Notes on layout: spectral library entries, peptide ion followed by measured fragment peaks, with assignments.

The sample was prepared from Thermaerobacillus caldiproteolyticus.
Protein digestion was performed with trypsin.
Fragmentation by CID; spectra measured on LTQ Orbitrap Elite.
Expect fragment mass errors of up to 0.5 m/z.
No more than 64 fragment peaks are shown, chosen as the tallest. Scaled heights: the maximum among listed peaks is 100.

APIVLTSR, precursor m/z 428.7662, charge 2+
141.04 ... 8 (a2), 147.23 ... 2
169.19 ... 19 (b2), 170.23 ... 2
183.08 ... 3, 185.24 ... 8
211.11 ... 4, 213.07 ... 11
241.15 ... 2, 254.32 ... 3 (a3)
258.30 ... 2, 262.14 ... 10 (y2)
268.35 ... 2, 282.14 ... 25 (b3)
283.10 ... 5, 284.24 ... 1
310.21 ... 5, 312.10 ... 2
329.13 ... 5, 335.79 ... 1
341.00 ... 26, 344.73 ... 9 (y6++)
345.42 ... 2, 349.38 ... 2
353.26 ... 16 (a4), 354.27 ... 3
359.19 ... 3, 363.22 ... 38 (y3)
364.20 ... 6 (y3 isotope), 381.27 ... 33 (b4)
382.24 ... 7 (b4 isotope), 389.17 ... 4
393.39 ... 75 (y7++), 394.51 ... 1
395.24 ... 2, 396.15 ... 2
410.56 ... 1, 419.62 ... 11
420.24 ... 30 (prec-H2O++), 421.19 ... 1
466.35 ... 6 (a5), 467.44 ... 2
476.35 ... 100 (y4), 477.29 ... 24 (y4 isotope)
494.33 ... 20 (b5), 495.44 ... 5 (b5 isotope)
502.31 ... 4, 529.49 ... 10
557.45 ... 2, 575.37 ... 97 (y5)
576.37 ... 24 (y5 isotope), 577.31 ... 4
595.39 ... 4 (b6), 596.56 ... 2 (b6 isotope)
600.37 ... 10, 615.48 ... 2
664.58 ... 1, 684.64 ... 1
688.47 ... 53 (y6), 689.49 ... 19 (y6 isotope)
697.61 ... 4, 711.43 ... 3
785.67 ... 2, 786.58 ... 1
Reliability: confident, 99%

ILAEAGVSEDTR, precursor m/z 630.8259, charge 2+
199.10 ... 7 (a2), 227.09 ... 13 (b2)
244.07 ... 6, 258.21 ... 10 (y2-H2O)
260.14 ... 6, 272.07 ... 6
276.09 ... 17 (y2), 298.13 ... 11 (b3)
314.13 ... 8, 353.17 ... 13
355.22 ... 5, 357.20 ... 5
371.17 ... 12, 385.17 ... 15
391.14 ... 9 (y3), 427.24 ... 15 (b4)
428.19 ... 6, 456.34 ... 8
466.29 ... 10, 470.24 ... 12 (a5)
484.25 ... 15, 498.27 ... 30 (b5)
499.19 ... 5 (b5 isotope), 501.30 ... 9
502.30 ... 28 (y4-H2O), 516.29 ... 10
517.68 ... 17 (y10++), 520.25 ... 16 (y4)
541.31 ... 8, 548.25 ... 10
555.27 ... 13 (b6), 565.37 ... 7
585.14 ... 5, 587.34 ... 5
595.20 ... 7, 596.58 ... 6
598.47 ... 20, 599.46 ... 9
607.30 ... 100 (y5), 608.32 ... 20 (y5 isotope)
609.30 ... 9, 612.39 ... 20
613.35 ... 28, 614.31 ... 6
621.11 ... 5, 622.08 ... 45 (prec-H2O++)
638.38 ... 10, 654.37 ... 29 (b7)
655.39 ... 9 (b7 isotope), 706.32 ... 21 (y6)
707.41 ... 5 (y6 isotope), 723.43 ... 6 (b8-H2O)
741.43 ... 6 (b8), 763.39 ... 100 (y7)
764.38 ... 31 (y7 isotope), 834.42 ... 51 (y8)
835.45 ... 19 (y8 isotope), 870.48 ... 6 (b9)
963.46 ... 24 (y9), 964.59 ... 7 (y9 isotope)
985.47 ... 18 (b10), 1017.49 ... 6 (y10-NH3)
1034.51 ... 69 (y10), 1035.51 ... 27 (y10 isotope)
Reliability: confident, 99%

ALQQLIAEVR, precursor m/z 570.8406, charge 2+
173.05 ... 4, 175.08 ... 8 (y1)
185.23 ... 4 (b2), 201.11 ... 3
240.22 ... 2, 257.21 ... 6 (y2-NH3)
274.14 ... 26 (y2), 313.11 ... 11 (b3)
353.34 ... 4, 403.23 ... 57 (y3)
404.35 ... 6 (y3 isotope), 409.21 ... 2
424.32 ... 3 (b4-NH3), 441.23 ... 11 (b4)
442.33 ... 3 (b4 isotope), 456.23 ... 3 (y4-H2O)
461.61 ... 3, 466.32 ... 8
469.98 ... 38, 474.26 ... 100 (y4)
475.20 ... 22 (y4 isotope), 478.81 ... 52 (y8++)
479.55 ... 7, 520.21 ... 4
522.48 ... 3, 526.31 ... 6
535.50 ... 5 (y9++), 536.34 ... 2
537.27 ... 22 (b5-NH3), 538.38 ... 6 (b5-NH3 isotope)
553.40 ... 4, 554.33 ... 66 (b5)
555.31 ... 15 (b5 isotope), 560.65 ... 2
561.74 ... 7, 562.46 ... 2
587.37 ... 96 (y5), 588.52 ... 24 (y5 isotope)
649.45 ... 2 (b6-H2O), 650.58 ... 9
651.65 ... 5, 660.01 ... 11
661.18 ... 3, 667.41 ... 57 (b6)
668.56 ... 13 (b6 isotope), 693.08 ... 61
694.33 ... 8, 700.44 ... 39 (y6)
701.40 ... 11 (y6 isotope), 721.61 ... 6
738.43 ... 34 (b7), 739.43 ... 11 (b7 isotope)
770.59 ... 3, 771.60 ... 3
828.52 ... 56 (y7), 829.47 ... 18 (y7 isotope)
850.62 ... 3, 867.46 ... 21 (b8)
868.42 ... 8 (b8 isotope), 939.63 ... 3
956.54 ... 12 (y8), 957.72 ... 4 (y8 isotope)
966.54 ... 22 (b9), 967.53 ... 10 (b9 isotope)
Reliability: confident, 99%

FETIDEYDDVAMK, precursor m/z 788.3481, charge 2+
249.02 ... 8 (a2), 277.05 ... 17 (b2)
278.09 ... 7 (y2), 342.01 ... 6
349.15 ... 7 (y3), 360.14 ... 10 (b3-H2O)
361.03 ... 5, 378.09 ... 15 (b3)
445.18 ... 7, 448.20 ... 9 (y4)
473.18 ... 15 (b4-H2O), 509.30 ... 6
554.31 ... 8, 563.29 ... 12 (y5)
564.34 ... 5 (y5 isotope), 588.30 ... 9 (b5-H2O)
606.22 ... 15 (b5), 607.30 ... 6 (b5 isotope)
626.27 ... 6, 632.65 ... 9
641.44 ... 9 (y11-H2O++), 650.45 ... 13 (y11++)
656.36 ... 15, 663.26 ... 7
674.25 ... 10, 675.52 ... 8
678.33 ... 28 (y6), 679.39 ... 7 (y6 isotope)
682.68 ... 22, 717.30 ... 8 (b6-H2O)
743.35 ... 11, 744.33 ... 6
755.71 ... 16, 765.35 ... 6
766.14 ... 6, 767.48 ... 6
769.36 ... 11, 770.53 ... 39
778.38 ... 10, 779.34 ... 40 (prec-H2O++)
780.50 ... 6, 823.41 ... 6 (y7-H2O)
826.35 ... 7, 827.34 ... 7
841.41 ... 37 (y7), 842.42 ... 13 (y7 isotope)
850.43 ... 9, 921.52 ... 12
970.45 ... 33 (y8), 971.44 ... 12 (y8 isotope)
1006.51 ... 17, 1022.53 ... 46
1023.60 ... 19, 1085.42 ... 100 (y9)
1086.60 ... 45 (y9 isotope), 1091.50 ... 6
1198.56 ... 23 (y10), 1199.73 ... 16 (y10 isotope)
1219.67 ... 9, 1251.60 ... 9
1299.56 ... 53 (y11), 1300.61 ... 30 (y11 isotope)
1333.89 ... 19, 1364.74 ... 10
Reliability: confident, 99%